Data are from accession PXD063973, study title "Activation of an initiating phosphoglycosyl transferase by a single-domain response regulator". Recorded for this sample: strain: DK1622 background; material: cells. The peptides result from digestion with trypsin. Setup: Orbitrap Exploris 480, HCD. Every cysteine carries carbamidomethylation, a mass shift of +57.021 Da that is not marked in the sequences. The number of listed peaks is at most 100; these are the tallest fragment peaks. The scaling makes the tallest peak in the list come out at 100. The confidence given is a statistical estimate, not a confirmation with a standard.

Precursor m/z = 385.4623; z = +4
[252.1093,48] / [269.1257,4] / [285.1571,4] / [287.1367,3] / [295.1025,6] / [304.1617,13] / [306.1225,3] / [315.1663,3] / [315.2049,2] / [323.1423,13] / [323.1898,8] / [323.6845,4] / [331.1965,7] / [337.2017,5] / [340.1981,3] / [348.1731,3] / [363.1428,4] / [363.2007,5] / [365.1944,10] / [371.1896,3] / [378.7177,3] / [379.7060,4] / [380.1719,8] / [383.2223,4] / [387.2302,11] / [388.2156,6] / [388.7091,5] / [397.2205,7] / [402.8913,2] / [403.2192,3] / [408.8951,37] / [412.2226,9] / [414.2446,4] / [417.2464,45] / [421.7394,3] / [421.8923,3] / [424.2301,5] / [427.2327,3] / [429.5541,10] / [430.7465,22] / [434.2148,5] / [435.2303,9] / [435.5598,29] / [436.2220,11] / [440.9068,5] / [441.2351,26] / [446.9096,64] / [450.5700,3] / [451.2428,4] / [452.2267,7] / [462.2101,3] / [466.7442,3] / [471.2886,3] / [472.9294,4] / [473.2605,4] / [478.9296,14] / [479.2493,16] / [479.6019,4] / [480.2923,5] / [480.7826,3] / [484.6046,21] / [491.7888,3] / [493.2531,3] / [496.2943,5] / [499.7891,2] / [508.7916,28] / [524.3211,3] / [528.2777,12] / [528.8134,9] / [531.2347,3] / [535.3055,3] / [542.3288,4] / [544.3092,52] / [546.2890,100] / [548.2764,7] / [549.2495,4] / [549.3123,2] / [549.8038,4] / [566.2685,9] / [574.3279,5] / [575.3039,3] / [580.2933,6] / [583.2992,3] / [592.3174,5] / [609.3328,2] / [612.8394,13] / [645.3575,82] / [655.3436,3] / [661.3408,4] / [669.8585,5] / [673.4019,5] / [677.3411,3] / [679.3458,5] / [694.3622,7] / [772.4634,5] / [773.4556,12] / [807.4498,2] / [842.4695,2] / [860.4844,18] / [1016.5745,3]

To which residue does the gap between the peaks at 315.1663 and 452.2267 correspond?
The interval measures 137.0604 and matches histidine (H), residue mass 137.0589.

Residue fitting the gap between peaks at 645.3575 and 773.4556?
The two peaks differ by 128.0981; this matches lysine (K), residue mass 128.0950.

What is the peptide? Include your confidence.
  SLNHAGVSKVEIER | secure, 99%

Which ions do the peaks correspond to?
int. NH 252.1093
y2-NH3 287.1367
y2 304.1617
b3 315.1663
int. VSK 315.2049
int. LNH 365.1944
y6-NH3 2+ 378.7177
y6 2+ 387.2302
y11 3+ 408.8951
y3 417.2464
y7-H2O 2+ 421.7394
a4 424.2301
y7 2+ 430.7465
b4-H2O 434.2148
y12 3+ 446.9096
b4 452.2267
y13 3+ 484.6046
y9-H2O 2+ 499.7891
y9 2+ 508.7916
y4-H2O 528.2777
y10-H2O 2+ 535.3055
y10 2+ 544.3092
y4 546.2890
b12-H2O 2+ 609.3328
y11 2+ 612.8394
y5 645.3575
b7-H2O 661.3408
y12 2+ 669.8585
y6 773.4556
y7-H2O 842.4695
y7 860.4844
y9 1016.5745
Probable co-eluting peptide: VGQVVVGKVDR, 3+, precursor 385.90. Ions: b3 285.1571, y5 574.3279, y6 673.4019, y7 772.4634